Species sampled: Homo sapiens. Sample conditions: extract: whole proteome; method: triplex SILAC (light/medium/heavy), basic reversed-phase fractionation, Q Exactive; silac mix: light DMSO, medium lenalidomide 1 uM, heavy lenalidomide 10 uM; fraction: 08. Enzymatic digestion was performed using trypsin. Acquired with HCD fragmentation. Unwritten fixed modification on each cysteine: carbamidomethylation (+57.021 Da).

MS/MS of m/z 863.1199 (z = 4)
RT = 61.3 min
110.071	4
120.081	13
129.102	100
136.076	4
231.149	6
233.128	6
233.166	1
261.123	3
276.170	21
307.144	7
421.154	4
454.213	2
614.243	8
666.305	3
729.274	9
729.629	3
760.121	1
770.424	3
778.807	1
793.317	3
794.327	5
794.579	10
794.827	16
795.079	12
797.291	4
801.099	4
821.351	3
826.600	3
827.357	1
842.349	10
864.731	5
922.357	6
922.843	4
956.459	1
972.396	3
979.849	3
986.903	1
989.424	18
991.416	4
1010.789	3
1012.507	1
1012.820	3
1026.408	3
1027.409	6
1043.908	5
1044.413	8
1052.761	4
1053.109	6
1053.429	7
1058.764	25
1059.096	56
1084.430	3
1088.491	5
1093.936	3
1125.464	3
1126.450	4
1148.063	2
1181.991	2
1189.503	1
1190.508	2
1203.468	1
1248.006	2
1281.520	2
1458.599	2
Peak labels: 129.102 y1-H2O | 1059.096 y25^3+ iso1 | 1058.764 y25^3+ | 276.170 b2 | 989.424 y7 | 794.827 y25^4+ iso2 | 120.081 Imm-F | 795.079 y25^4+ iso3 | 794.579 y25^4+ iso1 | 842.349 y6 | 729.274 y5 | 1044.413 y17^2+ iso1 | 614.243 y4 | 307.144 y2 | 1088.491 y8 | 1043.908 y17^2+ | 794.327 y25^4+ | 797.291 int. PYCNFD | 110.071 Imm-H | 421.154 int. PYC | 136.076 Imm-Y | 972.396 y7-NH3 | 666.305 y10^2+ | 1026.408 y24^3+ | 1125.464 y18^2+ | 454.213 y3 | 1189.503 y19^2+
Interpretation: FKPYCNFDKYDEDHSGDDKVFLDCFCK 99%
Calculated mass: 3448.4475 Da
Error: +0.9 ppm
Backbone bonds with an ion: 13 of 26
Protein: E3 ubiquitin-protein ligase UBR4 (UBR4, Q5T4S7)
Species: Homo sapiens
Measured neutral mass: 3448.450 Da
Order not fixed by the main ion series: F1-K2, Y4-D8, D11-D17, D18-K19, C26-K27